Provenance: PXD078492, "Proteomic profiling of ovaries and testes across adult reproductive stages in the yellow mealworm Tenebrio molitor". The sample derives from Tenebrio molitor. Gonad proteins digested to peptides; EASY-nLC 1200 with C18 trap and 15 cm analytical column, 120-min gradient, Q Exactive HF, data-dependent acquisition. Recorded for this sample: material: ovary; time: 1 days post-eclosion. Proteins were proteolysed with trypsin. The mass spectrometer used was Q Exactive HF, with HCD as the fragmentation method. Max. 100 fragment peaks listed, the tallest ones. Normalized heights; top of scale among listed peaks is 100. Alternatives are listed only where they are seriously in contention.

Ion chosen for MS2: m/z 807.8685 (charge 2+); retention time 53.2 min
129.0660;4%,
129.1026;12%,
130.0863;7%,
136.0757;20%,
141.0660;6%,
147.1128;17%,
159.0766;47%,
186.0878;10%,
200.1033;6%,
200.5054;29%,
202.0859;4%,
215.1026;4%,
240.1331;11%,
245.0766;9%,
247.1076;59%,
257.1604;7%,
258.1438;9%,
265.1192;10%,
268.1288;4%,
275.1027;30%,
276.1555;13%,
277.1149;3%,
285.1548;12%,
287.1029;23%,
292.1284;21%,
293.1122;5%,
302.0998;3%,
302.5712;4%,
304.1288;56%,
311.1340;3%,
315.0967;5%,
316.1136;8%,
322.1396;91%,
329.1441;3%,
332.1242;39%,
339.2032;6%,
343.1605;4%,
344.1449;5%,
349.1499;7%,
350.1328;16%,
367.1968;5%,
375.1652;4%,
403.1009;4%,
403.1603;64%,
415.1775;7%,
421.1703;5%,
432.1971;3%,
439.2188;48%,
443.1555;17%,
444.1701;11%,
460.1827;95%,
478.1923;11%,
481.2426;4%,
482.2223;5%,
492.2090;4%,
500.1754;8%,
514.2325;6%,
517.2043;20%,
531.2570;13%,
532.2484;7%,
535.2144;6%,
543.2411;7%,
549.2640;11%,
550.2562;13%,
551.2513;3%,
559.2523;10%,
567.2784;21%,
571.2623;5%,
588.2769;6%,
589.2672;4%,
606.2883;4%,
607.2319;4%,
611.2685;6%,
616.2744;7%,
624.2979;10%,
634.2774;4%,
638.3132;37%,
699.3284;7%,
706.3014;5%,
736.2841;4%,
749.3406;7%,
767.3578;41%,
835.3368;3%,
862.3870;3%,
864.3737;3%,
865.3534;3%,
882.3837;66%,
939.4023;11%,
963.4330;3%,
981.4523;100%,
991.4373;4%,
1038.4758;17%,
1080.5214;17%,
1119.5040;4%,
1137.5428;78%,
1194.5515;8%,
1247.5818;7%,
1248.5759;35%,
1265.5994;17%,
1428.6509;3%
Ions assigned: 147.1128 (y1) | 276.1555 (y2) | 439.2188 (y3) | 567.2784 (y4) | 638.3132 (y5) | 767.3578 (y6) | 882.3837 (y7) | 981.4523 (y8) | 1080.5214 (y9) | 1137.5428 (y10) | 1265.5994 (y11) | 1428.6509 (y12) | 350.1328 (b2) | 478.1923 (b3) | 535.2144 (b4) | 634.2774 (b5) | 129.1026 (y1-H2O) | 130.0863 (y1-NH3) | 258.1438 (y2-H2O) | 549.2640 (y4-H2O) | 550.2562 (y4-NH3) | 749.3406 (y6-H2O) | 864.3737 (y7-H2O) | 865.3534 (y7-NH3) | 963.4330 (y8-H2O) | 482.2223 (y8-H2O 2+) | 532.2484 (y9-NH3 2+) | 1247.5818 (y11-H2O) | 1248.5759 (y11-NH3) | 624.2979 (y11-H2O 2+) | 332.1242 (b2-H2O) | 460.1827 (b3-H2O) | 517.2043 (b4-H2O) | 616.2744 (b5-H2O) | 159.0766 (a1) | 322.1396 (a2) | 606.2883 (a5) | 186.0878 (internal QG) | 200.1033 (internal AQ) | 215.1026 (internal VD) | 245.0766 (internal DE) | 265.1192 (internal YE-CO) | 275.1027 (internal YE-H2O) | 285.1548 (internal QGV) | 292.1284 (internal YQ) | 293.1122 (internal YE) | 311.1340 (internal EAQ-H2O) | 316.1136 (internal DEA) | 329.1441 (internal EAQ) | 344.1449 (internal VDE) | 349.1499 (internal YQG) | 403.1603 (internal QYE-H2O) | 421.1703 (internal QYE) | 444.1701 (internal DEAQ) | 492.2090 (internal EAQY) | 136.0757 (Y immonium)
Match: E[Carbamidomethyl]YQGVVDEAQYEK
Chance of being right: 60%
Other contenders: [Carbamidomethyl]-EYQGVVDEAQYEK (prob. 25%); another sequence or form (prob. 15%)
Localization is not certain.
Observed mass: 1613.722 Da